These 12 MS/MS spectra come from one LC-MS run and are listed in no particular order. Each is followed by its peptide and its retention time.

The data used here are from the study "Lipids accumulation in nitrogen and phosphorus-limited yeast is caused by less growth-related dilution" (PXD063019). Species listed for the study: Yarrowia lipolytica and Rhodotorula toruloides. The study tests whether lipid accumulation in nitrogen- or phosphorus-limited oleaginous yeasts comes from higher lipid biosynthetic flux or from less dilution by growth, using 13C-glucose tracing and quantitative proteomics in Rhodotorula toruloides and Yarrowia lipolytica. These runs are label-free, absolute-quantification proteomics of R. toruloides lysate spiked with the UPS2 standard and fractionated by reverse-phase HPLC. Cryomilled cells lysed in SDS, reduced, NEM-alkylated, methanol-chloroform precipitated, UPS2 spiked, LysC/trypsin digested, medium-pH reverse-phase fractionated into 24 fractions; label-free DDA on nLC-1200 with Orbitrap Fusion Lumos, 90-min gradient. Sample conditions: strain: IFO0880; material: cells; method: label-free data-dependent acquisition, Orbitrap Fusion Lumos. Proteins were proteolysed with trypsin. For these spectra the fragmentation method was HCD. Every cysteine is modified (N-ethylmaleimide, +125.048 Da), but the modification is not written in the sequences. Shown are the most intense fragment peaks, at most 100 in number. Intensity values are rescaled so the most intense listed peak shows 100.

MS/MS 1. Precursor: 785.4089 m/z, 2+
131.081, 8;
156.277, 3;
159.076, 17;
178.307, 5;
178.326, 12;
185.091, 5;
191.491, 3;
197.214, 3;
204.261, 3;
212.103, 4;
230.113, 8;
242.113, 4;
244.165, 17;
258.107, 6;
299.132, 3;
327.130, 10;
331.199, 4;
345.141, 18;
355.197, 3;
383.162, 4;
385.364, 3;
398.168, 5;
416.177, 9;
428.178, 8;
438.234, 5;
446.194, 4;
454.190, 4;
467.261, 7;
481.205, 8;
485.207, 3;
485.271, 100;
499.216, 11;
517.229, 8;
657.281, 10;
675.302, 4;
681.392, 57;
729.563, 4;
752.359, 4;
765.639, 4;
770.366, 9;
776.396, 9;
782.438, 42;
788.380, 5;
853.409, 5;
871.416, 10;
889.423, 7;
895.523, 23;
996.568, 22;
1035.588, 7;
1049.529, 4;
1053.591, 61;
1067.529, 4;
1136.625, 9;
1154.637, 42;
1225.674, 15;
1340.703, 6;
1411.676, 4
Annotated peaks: y2 +PK = 244.17, y3 +S = 331.20, y5 +PG = 485.27, y7 +PV = 681.39, y8 +T = 782.44, y9 +L = 895.52, y10 +T = 996.57, y11 +G = 1053.59, y12 +T = 1154.64, y13 +A = 1225.67, y14 +D = 1340.70, b2 +SA = 159.08, b3 +A = 230.11, b4 +D = 345.14, b5 +A = 416.18, b6 +T = 517.23, b9 +GTL = 788.38, b10 +T = 889.42, y5-H2O = 467.26, y11-H2O = 1035.59, y12-H2O = 1136.63, b3-H2O = 212.10, b4-H2O = 327.13, b5-H2O = 398.17, b6-H2O = 499.22, b8-H2O = 657.28, b9-H2O = 770.37, b10-H2O = 871.42, b12-H2O = 1067.53, a2 = 131.08, precursor-H2O++ = 776.40, int. SP = 185.09, int. PGS = 242.11, int. AAD = 258.11, int. PVPGS = 438.23
Top candidate: SAADATGTLTPVPGSPK
Match confidence: confident, 99%
Elution time: 43.9 minutes

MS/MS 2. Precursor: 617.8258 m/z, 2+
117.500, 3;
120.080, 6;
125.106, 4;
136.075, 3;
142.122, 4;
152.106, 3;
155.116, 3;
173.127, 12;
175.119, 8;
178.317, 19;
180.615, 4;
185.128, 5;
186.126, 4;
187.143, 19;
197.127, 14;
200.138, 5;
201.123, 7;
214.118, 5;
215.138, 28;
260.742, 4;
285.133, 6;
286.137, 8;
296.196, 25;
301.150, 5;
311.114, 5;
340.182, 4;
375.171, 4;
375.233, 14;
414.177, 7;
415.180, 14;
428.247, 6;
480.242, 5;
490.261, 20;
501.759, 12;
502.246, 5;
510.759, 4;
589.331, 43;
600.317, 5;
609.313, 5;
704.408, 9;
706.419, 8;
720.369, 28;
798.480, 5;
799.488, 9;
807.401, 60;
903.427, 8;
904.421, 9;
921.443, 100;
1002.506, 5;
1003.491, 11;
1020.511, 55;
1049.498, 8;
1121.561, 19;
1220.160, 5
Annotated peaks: y1 +R = 175.12, y3 +SL = 375.23, y4 +D = 490.26, y5 +V = 589.33, y6 +M = 720.37, y7 +S = 807.40, y8 +N = 921.44, y9 +V = 1020.51, y9++ = 510.76, y10 +T = 1121.56, b2 +LT = 215.14, b4 +VN = 428.25, y8-H2O = 903.43, y8-NH3 = 904.42, y9-H2O = 1002.51, y9-NH3 = 1003.49, y9-H2O++ = 501.76, y9-NH3++ = 502.25, b2-H2O = 197.13, b3-H2O = 296.20, a2 = 187.14, precursor-NH3++ = 609.31, int. TV-CO = 173.13, int. TV = 201.12, int. VN = 214.12, int. VNS = 301.15
Top candidate: LTVNSMVDSLR
Match confidence: confident, 99%
Elution time: 63.0 minutes

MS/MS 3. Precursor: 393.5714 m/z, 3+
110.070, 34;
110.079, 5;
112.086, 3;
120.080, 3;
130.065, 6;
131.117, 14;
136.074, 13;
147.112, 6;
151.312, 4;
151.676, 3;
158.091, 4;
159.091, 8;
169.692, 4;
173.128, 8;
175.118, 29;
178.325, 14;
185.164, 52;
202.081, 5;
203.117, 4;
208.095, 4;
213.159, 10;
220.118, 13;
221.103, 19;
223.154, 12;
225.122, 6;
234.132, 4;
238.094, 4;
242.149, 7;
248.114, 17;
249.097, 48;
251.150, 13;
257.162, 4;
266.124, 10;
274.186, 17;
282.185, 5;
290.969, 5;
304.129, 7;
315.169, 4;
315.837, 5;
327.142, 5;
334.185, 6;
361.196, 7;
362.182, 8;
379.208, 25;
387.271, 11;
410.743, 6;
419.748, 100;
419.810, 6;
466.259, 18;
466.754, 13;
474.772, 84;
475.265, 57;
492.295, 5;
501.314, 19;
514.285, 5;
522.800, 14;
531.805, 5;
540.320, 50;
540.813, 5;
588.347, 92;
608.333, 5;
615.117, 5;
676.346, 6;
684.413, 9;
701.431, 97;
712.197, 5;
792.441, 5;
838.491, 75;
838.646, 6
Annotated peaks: y1 +R = 175.12, y2 +V = 274.19, y3 +L = 387.27, y4 +N = 501.31, y5 +S = 588.35, y6 +L = 701.43, y7 +H = 838.49, y7++ = 419.75, y9++ +LQ = 540.32, b2 +VL = 213.16, b7 = 792.44, y1-NH3 = 158.09, y2-NH3 = 257.16, y6-NH3 = 684.41, y7-H2O++ = 410.74, y8-H2O++ = 474.77, y8-NH3++ = 475.27, y9-NH3++ = 531.81, a2 = 185.16, int. SN = 202.08, int. HL-CO = 223.15, int. LQ = 242.15, int. HL = 251.15, int. QH = 266.12, int. LSN = 315.17, int. LQH = 379.21, int. LQHL = 492.30, immonium H = 110.07, immonium R-NH3 = 112.09
Top candidate: VLQHLSNLVR
Match confidence: confident, 99%
Elution time: 42.7 minutes

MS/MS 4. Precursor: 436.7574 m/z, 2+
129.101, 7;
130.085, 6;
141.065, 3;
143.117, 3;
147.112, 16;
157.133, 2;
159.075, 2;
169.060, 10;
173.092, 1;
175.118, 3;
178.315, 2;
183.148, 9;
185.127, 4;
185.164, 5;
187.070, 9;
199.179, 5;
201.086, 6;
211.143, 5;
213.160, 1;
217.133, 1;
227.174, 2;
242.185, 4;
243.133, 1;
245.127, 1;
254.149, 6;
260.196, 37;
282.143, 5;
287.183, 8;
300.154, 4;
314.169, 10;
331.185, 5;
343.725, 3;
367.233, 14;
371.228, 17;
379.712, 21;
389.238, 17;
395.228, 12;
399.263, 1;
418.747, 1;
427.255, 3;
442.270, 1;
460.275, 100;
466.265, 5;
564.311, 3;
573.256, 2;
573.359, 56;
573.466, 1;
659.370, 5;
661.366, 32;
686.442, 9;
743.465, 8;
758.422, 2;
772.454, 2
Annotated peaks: y1 +K = 147.11, y2 +L = 260.20, y3 +E = 389.24, y4 +A = 460.28, y5 +L = 573.36, y5++ = 287.18, y6 +L = 686.44, y6++ = 343.73, y7 +G = 743.47, b2 +EG = 187.07, b3 +L = 300.15, y1-H2O = 129.10, y1-NH3 = 130.09, y2-H2O = 242.19, y3-H2O = 371.23, b2-H2O = 169.06, b3-H2O = 282.14, b4-H2O = 395.23, b5-H2O = 466.27, a2 = 159.08, int. LA-CO = 157.13, int. AE-CO = 173.09, int. LA = 185.13, int. LL-CO = 199.18, int. AE = 201.09, int. LL = 227.17, int. EL = 243.13, int. LAE = 314.17, int. LLAE = 427.26
Top candidate: EGLLAELK
Match confidence: confident, 99%
Elution time: 57.8 minutes

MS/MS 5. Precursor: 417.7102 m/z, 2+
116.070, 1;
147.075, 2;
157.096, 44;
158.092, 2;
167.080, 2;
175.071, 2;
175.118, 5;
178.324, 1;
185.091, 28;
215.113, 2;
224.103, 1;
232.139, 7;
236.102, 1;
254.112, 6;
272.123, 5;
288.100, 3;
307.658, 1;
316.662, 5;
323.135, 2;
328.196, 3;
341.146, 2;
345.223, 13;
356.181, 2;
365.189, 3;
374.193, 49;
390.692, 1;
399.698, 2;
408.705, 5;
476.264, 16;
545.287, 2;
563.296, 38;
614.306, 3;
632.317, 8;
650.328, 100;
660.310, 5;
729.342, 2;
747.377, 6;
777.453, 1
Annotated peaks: y1 +R = 175.12, y2 +G = 232.14, y3 +L = 345.22, y4 +M = 476.26, y5 +S = 563.30, y6 +S = 650.33, y7 +P = 747.38, y7++ = 374.19, b2 +SP = 185.09, b3 +S = 272.12, y1-NH3 = 158.09, y2-NH3 = 215.11, y3-NH3 = 328.20, y5-H2O = 545.29, y6-H2O = 632.32, y6-H2O++ = 316.66, y7-H2O++ = 365.19, b2-H2O = 167.08, b3-H2O = 254.11, b4-H2O = 341.15, a2 = 157.10, precursor-H2O++ = 408.71, int. SS-CO = 147.08, int. SS = 175.07
Top candidate: SPSSMLGR
Match confidence: confident, 99%
Elution time: 27.7 minutes

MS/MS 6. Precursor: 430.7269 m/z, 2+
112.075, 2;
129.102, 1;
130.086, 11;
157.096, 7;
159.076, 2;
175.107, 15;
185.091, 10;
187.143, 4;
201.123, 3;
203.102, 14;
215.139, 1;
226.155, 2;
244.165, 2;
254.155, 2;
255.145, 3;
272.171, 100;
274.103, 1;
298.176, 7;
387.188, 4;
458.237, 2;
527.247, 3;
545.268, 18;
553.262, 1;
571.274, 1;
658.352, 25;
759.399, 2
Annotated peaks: y2 +PR = 272.17, y4 +AD = 458.24, y5 +S = 545.27, y6 +L = 658.35, y7 +T = 759.40, b2 +TT = 203.10, y2-NH3 = 255.15, b2-H2O = 185.09, b3-H2O = 298.18, b6-H2O = 571.27, a2 = 175.11, int. SA = 159.08, int. TL-CO = 187.14, int. LS = 201.12, int. TL = 215.14, int. SAD = 274.10, int. LSAD = 387.19
Top candidate: TTLSADPR
Match confidence: confident, 99%
Elution time: 22.1 minutes

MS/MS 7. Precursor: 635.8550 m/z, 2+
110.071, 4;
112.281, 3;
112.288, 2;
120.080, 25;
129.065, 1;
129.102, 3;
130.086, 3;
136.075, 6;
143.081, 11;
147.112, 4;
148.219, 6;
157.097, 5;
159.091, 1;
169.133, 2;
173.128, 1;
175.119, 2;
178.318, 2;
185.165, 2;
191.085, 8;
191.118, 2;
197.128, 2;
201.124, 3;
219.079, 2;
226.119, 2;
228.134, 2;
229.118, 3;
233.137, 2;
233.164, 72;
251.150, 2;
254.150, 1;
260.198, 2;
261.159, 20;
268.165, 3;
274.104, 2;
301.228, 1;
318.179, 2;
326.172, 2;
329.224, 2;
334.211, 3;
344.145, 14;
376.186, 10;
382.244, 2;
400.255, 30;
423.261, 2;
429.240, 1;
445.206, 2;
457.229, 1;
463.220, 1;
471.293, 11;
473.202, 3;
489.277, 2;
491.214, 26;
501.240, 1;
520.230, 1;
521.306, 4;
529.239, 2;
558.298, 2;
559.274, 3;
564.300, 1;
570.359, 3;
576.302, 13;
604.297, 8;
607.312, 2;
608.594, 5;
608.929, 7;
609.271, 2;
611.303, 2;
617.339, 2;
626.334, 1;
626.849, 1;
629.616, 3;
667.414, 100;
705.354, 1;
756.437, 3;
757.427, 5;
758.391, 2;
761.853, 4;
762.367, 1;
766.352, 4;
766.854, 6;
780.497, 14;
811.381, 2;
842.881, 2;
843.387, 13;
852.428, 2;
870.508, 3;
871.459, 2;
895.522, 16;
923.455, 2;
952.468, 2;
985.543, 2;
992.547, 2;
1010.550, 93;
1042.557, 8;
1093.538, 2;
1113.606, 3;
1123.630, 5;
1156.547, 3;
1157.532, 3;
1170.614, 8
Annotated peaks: y1 +K = 147.11, y4 +PGV = 400.26, y5 +A = 471.29, y6 +V = 570.36, y7 +P = 667.41, y7++ = 334.21, y8 +L = 780.50, y9 +D = 895.52, y10 +D = 1010.55, y11 +I = 1123.63, b2 +FI = 261.16, b3 +D = 376.19, b4 +D = 491.21, b5 +L = 604.30, b8 +PVA = 871.46, y1-H2O = 129.10, y1-NH3 = 130.09, y4-H2O = 382.24, y10-H2O = 992.55, b4-H2O = 473.20, a2 = 233.16, a4 = 463.22, a5 = 576.30, precursor-H2O++ = 626.85, int. GV = 157.10, int. PV-CO = 169.13, int. PV = 197.13, int. ID-CO = 201.12, int. APG = 226.12, int. ID = 229.12, int. PGV = 254.15, int. PVA = 268.17, int. DLP = 326.17, int. IDD = 344.15, int. IDDL = 457.23, int. PVAPGV = 521.31, immonium F = 120.08
Top candidate: FIDDLPVAPGVK
Match confidence: confident, 99%
Elution time: 67.1 minutes

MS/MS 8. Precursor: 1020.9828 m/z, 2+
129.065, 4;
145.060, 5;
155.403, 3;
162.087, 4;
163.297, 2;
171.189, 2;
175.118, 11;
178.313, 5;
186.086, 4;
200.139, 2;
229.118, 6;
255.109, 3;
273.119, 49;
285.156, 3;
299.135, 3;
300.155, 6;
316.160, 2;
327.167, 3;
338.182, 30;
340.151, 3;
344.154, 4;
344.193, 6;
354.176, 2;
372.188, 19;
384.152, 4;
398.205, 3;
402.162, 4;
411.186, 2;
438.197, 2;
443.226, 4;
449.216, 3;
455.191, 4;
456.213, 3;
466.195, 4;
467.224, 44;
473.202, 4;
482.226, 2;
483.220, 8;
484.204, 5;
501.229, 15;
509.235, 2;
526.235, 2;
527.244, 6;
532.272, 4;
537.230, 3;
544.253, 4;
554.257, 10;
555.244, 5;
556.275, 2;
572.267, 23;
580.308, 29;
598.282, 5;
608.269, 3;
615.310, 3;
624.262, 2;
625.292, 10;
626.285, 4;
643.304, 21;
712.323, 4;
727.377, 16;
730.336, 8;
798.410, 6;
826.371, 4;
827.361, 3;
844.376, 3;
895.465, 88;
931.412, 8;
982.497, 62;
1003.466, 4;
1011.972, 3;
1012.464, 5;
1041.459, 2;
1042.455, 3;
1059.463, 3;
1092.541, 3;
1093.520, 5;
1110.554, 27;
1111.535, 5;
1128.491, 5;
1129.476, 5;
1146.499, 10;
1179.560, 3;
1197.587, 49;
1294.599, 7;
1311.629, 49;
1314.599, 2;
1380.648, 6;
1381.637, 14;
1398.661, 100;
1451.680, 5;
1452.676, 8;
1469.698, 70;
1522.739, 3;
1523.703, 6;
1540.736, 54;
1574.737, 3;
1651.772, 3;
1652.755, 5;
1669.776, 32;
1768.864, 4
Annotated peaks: y1 +R = 175.12, y2 +Y = 338.18, y3 +E = 467.22, y4 +I = 580.31, y5 +F = 727.38, y6 +A = 798.41, y7 +P = 895.47, y8 +S = 982.50, y9 +Q = 1110.55, y10 +S = 1197.59, y11 +N = 1311.63, y12 +S = 1398.66, y13 +A = 1469.70, y14 +A = 1540.74, y15 +E = 1669.78, b2 +SG = 145.06, b3 +Q = 273.12, b4 +V = 372.19, b5 +E = 501.23, b6 +A = 572.27, b7 +A = 643.30, b8 +S = 730.34, b9 +N = 844.38, b10 +S = 931.41, b11 +Q = 1059.46, b12 +S = 1146.50, b14 +PA = 1314.60, b16 +FI = 1574.74, y3-H2O = 449.22, y9-H2O = 1092.54, y9-NH3 = 1093.52, y11-NH3 = 1294.60, y12-H2O = 1380.65, y12-NH3 = 1381.64, y13-H2O = 1451.68, y13-NH3 = 1452.68, y14-NH3 = 1523.70, y15-H2O = 1651.77, y15-NH3 = 1652.76, b3-H2O = 255.11, b4-H2O = 354.18, b5-H2O = 483.22, b5-NH3 = 484.20, b6-H2O = 554.26, b6-NH3 = 555.24, b7-H2O = 625.29, b8-H2O = 712.32, b9-H2O = 826.37, b11-H2O = 1041.46, b12-H2O = 1128.49, b12-NH3 = 1129.48, a4 = 344.19, a7 = 615.31, precursor-H2O++ = 1011.97, precursor-NH3++ = 1012.46, int. GQ = 186.09, int. VE = 229.12, int. GQV = 285.16, int. VEA = 300.16, int. AASN = 344.15
Top candidate: SGQVEAASNSQSPAFIEYR
Match confidence: confident, 99%
Elution time: 50.5 minutes

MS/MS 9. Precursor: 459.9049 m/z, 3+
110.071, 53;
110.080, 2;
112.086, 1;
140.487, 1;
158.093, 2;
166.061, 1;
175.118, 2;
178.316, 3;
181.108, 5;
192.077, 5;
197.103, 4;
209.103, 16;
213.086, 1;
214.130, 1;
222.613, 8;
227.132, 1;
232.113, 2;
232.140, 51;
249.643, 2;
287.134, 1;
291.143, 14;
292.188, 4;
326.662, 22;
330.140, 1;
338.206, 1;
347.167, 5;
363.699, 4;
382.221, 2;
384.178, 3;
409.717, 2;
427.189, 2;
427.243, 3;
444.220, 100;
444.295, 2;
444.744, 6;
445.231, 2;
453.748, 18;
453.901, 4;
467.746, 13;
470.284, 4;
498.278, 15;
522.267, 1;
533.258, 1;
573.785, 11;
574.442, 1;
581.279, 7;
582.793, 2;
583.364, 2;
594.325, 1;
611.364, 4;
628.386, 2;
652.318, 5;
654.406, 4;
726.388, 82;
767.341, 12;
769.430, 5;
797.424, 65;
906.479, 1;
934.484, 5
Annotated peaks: y1 +R = 175.12, y2 +G = 232.14, y3 +D = 347.17, y4 +P = 444.22, y4++ = 222.61, y5 +H = 581.28, y5++ = 291.14, y6 +A = 652.32, y6++ = 326.66, y7 +D = 767.34, y7++ = 384.18, y10++ +NAI = 533.26, y11++ +V = 582.79, b2 +GR = 214.13, b4 +VN = 427.24, b5 +A = 498.28, b5++ = 249.64, b6 +I = 611.36, b7 +D = 726.39, b7++ = 363.70, b8 +A = 797.42, b9 +H = 934.48, b9++ = 467.75, b11++ +PD = 573.79, y1-NH3 = 158.09, y3-NH3 = 330.14, y4-NH3 = 427.19, b2-NH3 = 197.10, a5 = 470.28, a6 = 583.36, a8 = 769.43, precursor-H2O+++ = 453.90, int. AH-CO = 181.11, int. AH = 209.10, int. PD = 213.09, immonium H = 110.07, immonium R-NH3 = 112.09
Top candidate: GRVNAIDAHPDGR
Match confidence: confident, 99%
Elution time: 18.2 minutes

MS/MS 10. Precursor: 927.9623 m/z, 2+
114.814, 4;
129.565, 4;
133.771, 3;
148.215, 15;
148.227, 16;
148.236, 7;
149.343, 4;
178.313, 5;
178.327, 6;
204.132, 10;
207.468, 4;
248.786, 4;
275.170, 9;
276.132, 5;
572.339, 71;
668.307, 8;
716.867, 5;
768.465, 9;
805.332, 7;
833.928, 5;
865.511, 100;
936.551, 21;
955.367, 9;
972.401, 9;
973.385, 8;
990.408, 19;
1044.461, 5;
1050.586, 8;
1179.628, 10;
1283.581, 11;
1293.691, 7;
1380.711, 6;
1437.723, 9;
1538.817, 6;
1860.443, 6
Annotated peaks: y2 +GK = 204.13, y3 +A = 275.17, y6 +PSL = 572.34, y8 +PV = 768.47, y9 +P = 865.51, y10 +A = 936.55, y11 +N = 1050.59, y12 +E = 1179.63, y13 +N = 1293.69, y14 +S = 1380.71, y15 +G = 1437.72, y18++ +GAT = 833.93, b9 = 805.33, b11 +NA = 990.41, b14 +PPV = 1283.58, b11-H2O = 972.40, b11-NH3 = 973.39
Top candidate: STGATGSNENAPPVPSLAGK
Match confidence: confident, 99%
Elution time: 46.0 minutes

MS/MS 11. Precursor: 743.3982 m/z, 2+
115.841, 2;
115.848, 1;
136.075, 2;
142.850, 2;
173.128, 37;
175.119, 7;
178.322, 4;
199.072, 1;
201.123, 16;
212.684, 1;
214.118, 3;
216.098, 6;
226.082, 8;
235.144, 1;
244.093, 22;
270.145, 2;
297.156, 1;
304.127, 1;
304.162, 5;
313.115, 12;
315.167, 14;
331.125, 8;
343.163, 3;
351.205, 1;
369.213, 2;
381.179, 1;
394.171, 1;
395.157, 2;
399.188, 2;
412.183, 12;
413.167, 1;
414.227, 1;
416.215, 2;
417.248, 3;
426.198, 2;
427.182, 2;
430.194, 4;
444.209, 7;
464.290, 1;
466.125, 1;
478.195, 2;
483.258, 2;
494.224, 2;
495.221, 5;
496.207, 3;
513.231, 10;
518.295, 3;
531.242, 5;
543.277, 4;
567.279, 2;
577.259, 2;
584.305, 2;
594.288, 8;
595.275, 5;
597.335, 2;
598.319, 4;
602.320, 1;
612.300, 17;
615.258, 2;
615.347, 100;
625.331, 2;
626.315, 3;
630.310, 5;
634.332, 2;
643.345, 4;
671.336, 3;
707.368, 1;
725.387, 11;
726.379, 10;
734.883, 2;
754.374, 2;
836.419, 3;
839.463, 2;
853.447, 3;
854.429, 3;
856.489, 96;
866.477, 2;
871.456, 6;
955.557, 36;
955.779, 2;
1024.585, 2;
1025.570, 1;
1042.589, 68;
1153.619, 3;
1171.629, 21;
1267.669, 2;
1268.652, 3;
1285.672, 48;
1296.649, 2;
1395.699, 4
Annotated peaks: y1 +R = 175.12, y2 +E = 304.16, y3 +L = 417.25, y4 +T = 518.30, y5 +P = 615.35, y7 +LQ = 856.49, y8 +V = 955.56, y9 +S = 1042.59, y10 +E = 1171.63, y11 +N = 1285.67, y11++ = 643.35, b2 +TV = 201.12, b3 +N = 315.17, b4 +E = 444.21, b5 +S = 531.24, b6 +V = 630.31, b8 +LQ = 871.46, y5-H2O = 597.34, y5-NH3 = 598.32, y7-NH3 = 839.46, y9-H2O = 1024.59, y9-NH3 = 1025.57, y10-H2O = 1153.62, y11-H2O = 1267.67, y11-NH3 = 1268.65, y11-H2O++ = 634.33, b3-H2O = 297.16, b4-H2O = 426.20, b4-NH3 = 427.18, b5-H2O = 513.23, b6-H2O = 612.30, b7-H2O = 725.39, b8-H2O = 853.45, b8-NH3 = 854.43, a2 = 173.13, a4 = 416.22, precursor-NH3++ = 734.88, int. VN = 214.12, int. NE-CO = 216.10, int. NE-H2O = 226.08, int. NE = 244.09, int. NES-H2O = 313.12, int. NES = 331.13, int. VNE = 343.16, int. VNES = 430.19
Top candidate: TVNESVLQPTLER
Match confidence: confident, 99%
Elution time: 51.5 minutes

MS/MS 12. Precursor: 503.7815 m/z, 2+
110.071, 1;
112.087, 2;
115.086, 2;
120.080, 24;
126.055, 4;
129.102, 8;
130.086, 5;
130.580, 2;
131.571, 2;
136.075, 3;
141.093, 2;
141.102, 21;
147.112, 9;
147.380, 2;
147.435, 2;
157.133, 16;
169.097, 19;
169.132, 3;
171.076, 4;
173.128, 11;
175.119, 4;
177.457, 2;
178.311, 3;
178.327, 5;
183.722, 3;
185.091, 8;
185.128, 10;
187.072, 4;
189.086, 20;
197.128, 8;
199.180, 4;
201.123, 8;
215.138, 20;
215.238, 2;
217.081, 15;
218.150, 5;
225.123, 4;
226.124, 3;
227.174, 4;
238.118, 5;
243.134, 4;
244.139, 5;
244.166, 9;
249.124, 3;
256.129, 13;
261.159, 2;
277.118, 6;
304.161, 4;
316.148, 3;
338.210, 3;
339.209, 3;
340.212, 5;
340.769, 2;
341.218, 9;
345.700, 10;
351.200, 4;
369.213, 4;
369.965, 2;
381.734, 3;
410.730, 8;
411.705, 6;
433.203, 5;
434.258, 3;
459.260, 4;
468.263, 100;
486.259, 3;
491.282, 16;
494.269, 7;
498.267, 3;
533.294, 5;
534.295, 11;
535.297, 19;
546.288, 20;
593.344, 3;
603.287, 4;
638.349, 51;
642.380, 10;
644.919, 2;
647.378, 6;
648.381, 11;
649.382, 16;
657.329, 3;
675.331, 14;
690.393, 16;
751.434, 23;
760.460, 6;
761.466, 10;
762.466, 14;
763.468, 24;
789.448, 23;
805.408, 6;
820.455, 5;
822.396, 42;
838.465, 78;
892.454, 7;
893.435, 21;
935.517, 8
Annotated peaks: y1 +K = 147.11, y4 +SSL = 434.26, y5 +G = 491.28, y6 +F = 638.35, y7 +L = 751.43, y8 +S = 838.47, y9 +P = 935.52, y9++ = 468.26, b2 +AP = 169.10, b3 +S = 256.13, b4 +L = 369.21, y1-H2O = 129.10, y1-NH3 = 130.09, y8-H2O = 820.46, y8-H2O++ = 410.73, y9-H2O++ = 459.26, b3-H2O = 238.12, b4-H2O = 351.20, b5-H2O = 498.27, a2 = 141.10, a4 = 341.22, int. SL-CO = 173.13, int. PS = 185.09, int. SL = 201.12, int. LF = 261.16, immonium F = 120.08
Top candidate: APSLFGSSLK
Match confidence: confident, 99%
Elution time: 55.0 minutes